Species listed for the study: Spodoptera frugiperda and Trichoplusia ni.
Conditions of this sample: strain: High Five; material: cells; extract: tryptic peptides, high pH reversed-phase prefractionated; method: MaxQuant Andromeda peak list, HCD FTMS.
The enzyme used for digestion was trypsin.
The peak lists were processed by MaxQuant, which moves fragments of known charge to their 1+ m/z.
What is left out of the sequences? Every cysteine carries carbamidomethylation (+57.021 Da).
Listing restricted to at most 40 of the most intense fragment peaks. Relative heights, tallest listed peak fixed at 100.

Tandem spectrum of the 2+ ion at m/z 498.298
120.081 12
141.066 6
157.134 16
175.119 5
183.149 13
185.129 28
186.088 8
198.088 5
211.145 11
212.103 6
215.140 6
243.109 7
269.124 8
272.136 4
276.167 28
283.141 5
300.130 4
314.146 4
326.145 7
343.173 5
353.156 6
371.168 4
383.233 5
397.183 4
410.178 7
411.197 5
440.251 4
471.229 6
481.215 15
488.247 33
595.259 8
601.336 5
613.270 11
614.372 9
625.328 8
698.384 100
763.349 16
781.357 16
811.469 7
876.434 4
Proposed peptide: ALLPLPDTR
P(correct): 99%
Close rivals: none close
Molecular formula: C45H78N12O13 | Calculated mass: 994.5811 Da | Matched intensity: 53% | Cleavages seen: 6 of 8 | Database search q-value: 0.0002 | Order taken from the database: A1-L2, P6-D7
Peaks accounted for: 698.384 (y6+), 488.247 (y4+), 276.167 (y2+), 185.129 (b2+), 157.134 (a2+), 183.149 (internal-LP-CO), 211.145 (internal-LP), 811.469 (y7+), 601.336 (y5+), 175.119 (y1+)